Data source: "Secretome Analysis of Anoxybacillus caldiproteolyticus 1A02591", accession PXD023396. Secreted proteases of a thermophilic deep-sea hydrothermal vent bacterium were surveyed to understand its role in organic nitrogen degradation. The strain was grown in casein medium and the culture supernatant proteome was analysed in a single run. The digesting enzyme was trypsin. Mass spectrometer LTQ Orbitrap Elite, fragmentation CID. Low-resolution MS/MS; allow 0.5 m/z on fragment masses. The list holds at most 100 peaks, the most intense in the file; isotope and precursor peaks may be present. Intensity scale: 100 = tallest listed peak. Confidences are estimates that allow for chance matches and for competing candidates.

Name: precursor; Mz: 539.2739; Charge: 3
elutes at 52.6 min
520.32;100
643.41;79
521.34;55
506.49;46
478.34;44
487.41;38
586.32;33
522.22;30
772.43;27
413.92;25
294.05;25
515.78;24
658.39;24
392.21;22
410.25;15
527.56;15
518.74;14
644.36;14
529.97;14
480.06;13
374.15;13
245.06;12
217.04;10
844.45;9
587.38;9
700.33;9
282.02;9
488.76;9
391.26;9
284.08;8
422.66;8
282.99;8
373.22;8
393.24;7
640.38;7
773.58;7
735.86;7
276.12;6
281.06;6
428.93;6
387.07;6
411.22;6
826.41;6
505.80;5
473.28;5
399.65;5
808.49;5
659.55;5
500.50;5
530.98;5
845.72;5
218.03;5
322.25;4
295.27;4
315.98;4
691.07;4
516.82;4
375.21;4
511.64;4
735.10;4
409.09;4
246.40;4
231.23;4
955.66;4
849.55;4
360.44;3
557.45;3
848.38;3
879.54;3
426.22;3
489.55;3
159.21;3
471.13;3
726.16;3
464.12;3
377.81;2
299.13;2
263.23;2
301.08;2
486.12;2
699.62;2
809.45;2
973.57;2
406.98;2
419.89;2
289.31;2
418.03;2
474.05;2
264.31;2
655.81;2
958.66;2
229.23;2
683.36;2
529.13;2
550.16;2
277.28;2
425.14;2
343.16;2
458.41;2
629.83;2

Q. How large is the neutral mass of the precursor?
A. Subtract 1.00728 from the m/z and multiply the result by 3: 1614.800 Da.

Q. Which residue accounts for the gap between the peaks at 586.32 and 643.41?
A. It works out to 57.09, which fits glycine (G) (residue mass 57.02).

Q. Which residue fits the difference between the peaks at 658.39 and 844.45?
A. The peaks are 186.06 apart, matching tryptophan (W) with residue mass 186.08.

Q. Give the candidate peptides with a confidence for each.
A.
* RTEIGTWEGPEAAAK (confidence 99%)

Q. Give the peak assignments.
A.
mz,ion
159.21,immonium W
289.31,y_3
322.25,y_7^2+
413.92,b_7-H2O^2+
422.66,b_7^2+
478.34,b_8-H2O^2+
480.06,y_9^2+
487.41,b_8^2+
515.78,b_9^2+
586.32,y_6
587.38,y_6 iso1
640.38,b_6-H2O
643.41,y_7
644.36,y_7 iso1
658.39,b_6
659.55,b_6 iso1
700.33,b_13^2+
772.43,y_8
773.58,y_8 iso1
844.45,b_7
973.57,b_8

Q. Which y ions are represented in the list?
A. y3, y6, y7, y8 and y9.

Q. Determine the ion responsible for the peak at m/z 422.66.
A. The ion at m/z 422.66 is b_7^2+, corresponding to the first 7 residues (RTEIGTW), charge 2+.